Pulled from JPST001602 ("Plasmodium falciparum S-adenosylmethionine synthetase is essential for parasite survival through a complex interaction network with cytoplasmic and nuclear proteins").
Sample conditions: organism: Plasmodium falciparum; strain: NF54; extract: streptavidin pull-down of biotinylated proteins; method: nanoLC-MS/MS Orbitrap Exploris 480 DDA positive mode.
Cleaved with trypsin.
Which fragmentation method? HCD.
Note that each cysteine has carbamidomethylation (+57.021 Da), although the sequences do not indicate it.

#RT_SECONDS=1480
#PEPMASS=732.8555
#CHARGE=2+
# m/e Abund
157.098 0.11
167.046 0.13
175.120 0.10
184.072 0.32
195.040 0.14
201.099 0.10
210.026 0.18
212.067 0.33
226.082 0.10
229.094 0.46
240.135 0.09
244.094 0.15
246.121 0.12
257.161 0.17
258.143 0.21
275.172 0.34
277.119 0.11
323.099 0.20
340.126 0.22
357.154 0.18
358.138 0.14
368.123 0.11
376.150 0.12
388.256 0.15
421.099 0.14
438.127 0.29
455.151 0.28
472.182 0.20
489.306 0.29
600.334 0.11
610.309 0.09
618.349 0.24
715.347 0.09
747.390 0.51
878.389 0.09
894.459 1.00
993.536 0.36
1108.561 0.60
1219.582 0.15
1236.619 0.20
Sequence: NNQDVFEETIQK
Est. probability: 99%
Molecular formula: C62H97N17O24
Calculated mass: 1463.6892 Da
Precursor mass error: +4.9 ppm
Intensity explained: 73%
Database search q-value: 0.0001
Neutral mass: 1463.696 Da
Stretches of unproven order: Q11-K12
Identified fragments: y2 at 275.172, y3 at 388.256, y4 at 489.306, y5 at 618.349, y6 at 747.390, y7 at 894.459, y8 at 993.536, y9 at 1108.561, y10 at 1236.619, b2 at 229.094, b3 at 357.154, b4 at 472.182, y2-18 at 257.161, y2-17 at 258.143, y5-18 at 600.334, y10-17 at 1219.582, b2-17 at 212.067, b3-17 at 340.126, b4-17 at 455.151, a2 at 201.099, internal-QD at 244.094, internal-FE at 277.119, internal-NQD at 358.138